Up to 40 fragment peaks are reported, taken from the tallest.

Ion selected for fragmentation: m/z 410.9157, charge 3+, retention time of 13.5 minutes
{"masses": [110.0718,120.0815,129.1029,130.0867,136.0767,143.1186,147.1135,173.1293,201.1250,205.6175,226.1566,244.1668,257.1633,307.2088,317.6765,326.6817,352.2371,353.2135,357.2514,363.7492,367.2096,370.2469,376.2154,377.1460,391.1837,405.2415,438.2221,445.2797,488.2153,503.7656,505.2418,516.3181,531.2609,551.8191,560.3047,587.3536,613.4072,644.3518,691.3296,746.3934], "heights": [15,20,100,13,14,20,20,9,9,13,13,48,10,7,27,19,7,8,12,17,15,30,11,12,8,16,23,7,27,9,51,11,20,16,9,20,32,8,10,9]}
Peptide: KFNDLGAKIPK (0.99)
PTMs: none
Calculated mass: 1229.7132 Da
Mass error: +9.8 ppm
Protein: ATP-dependent zinc metalloprotease FtsH (ftsH, A0A8S0W6J9)
Residues: 181-191
Species: Acididesulfobacillus acetoxydans
Neutral mass: 1229.725 Da
Order not fixed by the main ion series: F2-D4, G6-A7
Labelled peaks:
120.0815 Imm-F
129.1029 y(1)-H2O
130.0867 y(1)-NH3
147.1135 y(1)
226.1566 y(2)-H2O
244.1668 y(2)
257.1633 int GAK
307.2088 y(6)^2+
357.2514 y(3)
363.7492 y(7)^2+
370.2469 int LGAK
377.1460 int FND
405.2415 prec-NH3^3+
488.2153 b(4)-NH3
505.2418 b(4)
551.8191 y(10)^2+
613.4072 y(6)
746.3934 b(7)

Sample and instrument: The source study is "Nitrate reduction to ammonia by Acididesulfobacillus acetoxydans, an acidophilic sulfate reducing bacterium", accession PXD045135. Organism: Acididesulfobacillus acetoxydans. Sample conditions: strain: DSM 29876; material: cells; medium: anoxic basal medium with glycerol and yeast extract; time: mid-exponential phase; treatment: sulfate as electron acceptor (20 mM sulfate). The peptides result from digestion with trypsin. For these measurements the instrument was Orbitrap Exploris 480 and fragmentation was done by HCD.